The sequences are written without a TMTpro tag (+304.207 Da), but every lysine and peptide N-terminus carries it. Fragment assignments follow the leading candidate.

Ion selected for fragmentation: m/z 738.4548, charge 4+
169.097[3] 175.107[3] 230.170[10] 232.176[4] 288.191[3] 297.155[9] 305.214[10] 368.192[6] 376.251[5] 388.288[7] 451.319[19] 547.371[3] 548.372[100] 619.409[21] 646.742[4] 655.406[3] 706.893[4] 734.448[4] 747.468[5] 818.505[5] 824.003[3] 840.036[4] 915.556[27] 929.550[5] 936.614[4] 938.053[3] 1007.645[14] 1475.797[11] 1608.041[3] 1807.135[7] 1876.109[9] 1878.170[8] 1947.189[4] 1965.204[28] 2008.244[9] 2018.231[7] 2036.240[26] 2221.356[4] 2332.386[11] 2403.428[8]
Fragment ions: 451.319 -> y1 +K | 548.372 -> y2 +P | 619.409 -> y3 +A | 747.468 -> y4 +Q | 818.505 -> y5 +A | 915.556 -> y6 +P | 376.251 -> b1 +A | 936.614 -> b4 +GAK | 1007.645 -> b5 +A | 1608.041 -> b8 +PAK | 840.036 -> b9²⁺ +A | 1807.135 -> b10 +Q | 1878.170 -> b11 +A | 1965.204 -> b12 +S | 2036.240 -> b13 +A | 2332.386 -> b16 +PAQ | 2403.428 -> b17 +A | 1947.189 -> b12-H2O | 2018.231 -> b13-H2O | 2008.244 -> a13 | 169.097 -> internal AP | 297.155 -> internal PAQ | 368.192 -> internal APAQ | 305.214 -> intact tag
Candidate: AGAKAPAKAQASAPAQAPK - 0.99
Modifications: only the fixed ones | Formula: C107[13C]28H228N28[15N]8O35 | Calculated mass: 2949.7870 Da | Error: +1.0 ppm | Intensity explained: 81% | Bond coverage: 14 of 18 | Source protein: Large ribosomal subunit protein eL29 (Rpl29, P47915) | Position in protein: 127-145 | Taxon: Mus musculus | Measured neutral mass: 2949.790 Da | Residues the ladder does not order: G2-K4, P6-K8

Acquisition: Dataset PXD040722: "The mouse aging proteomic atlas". The sample originates from Mus musculus. Sample details: strain: C57BL/6J; genotype: wild type; mixed in run: ages 6, 15, 24 and 30 months. Proteins were proteolysed with trypsin. MS used: Orbitrap Fusion Lumos.